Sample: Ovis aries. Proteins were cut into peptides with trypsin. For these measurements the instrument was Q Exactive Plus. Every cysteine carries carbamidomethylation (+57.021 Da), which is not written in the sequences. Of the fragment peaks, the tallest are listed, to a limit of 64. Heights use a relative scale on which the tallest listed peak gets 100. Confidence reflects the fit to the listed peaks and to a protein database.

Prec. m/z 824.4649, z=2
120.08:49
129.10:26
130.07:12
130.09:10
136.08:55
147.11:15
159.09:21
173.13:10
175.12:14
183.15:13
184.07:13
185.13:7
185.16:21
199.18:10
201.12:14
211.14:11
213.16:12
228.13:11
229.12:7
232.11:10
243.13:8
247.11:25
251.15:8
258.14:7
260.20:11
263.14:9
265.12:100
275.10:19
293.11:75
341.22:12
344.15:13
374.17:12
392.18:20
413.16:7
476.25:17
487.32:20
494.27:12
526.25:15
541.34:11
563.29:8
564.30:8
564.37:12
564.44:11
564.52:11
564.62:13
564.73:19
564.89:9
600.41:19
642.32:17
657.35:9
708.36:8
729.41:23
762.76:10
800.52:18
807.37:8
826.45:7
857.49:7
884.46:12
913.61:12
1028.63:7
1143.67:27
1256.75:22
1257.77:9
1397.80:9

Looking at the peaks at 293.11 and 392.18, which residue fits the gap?
Between the peaks lies a gap of 99.07, matching valine (V), for which the residue mass is 99.07.

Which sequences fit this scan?
EYVIDDISLLNLLK 99%

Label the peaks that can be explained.
y_1 147.11, y_2 260.20, y_4 487.32, y_5 600.41, y_7 800.52, y_8 913.61, y_9 1028.63, y_10 1143.67, y_11 1256.75, b_2 293.11, b_3 392.18, y_1-H2O 129.10, y_1-NH3 130.09, b_2-H2O 275.10, b_3-H2O 374.17, a_2 265.12, int(IS-CO) 173.13, int(VI-CO) 185.16, int(IS) 201.12, int(VI) 213.16, int(LN) 228.13, int(ID) 229.12, int(YV) 263.14, int(LLN) 341.22, int(IDD) 344.15, Imm-Y 136.08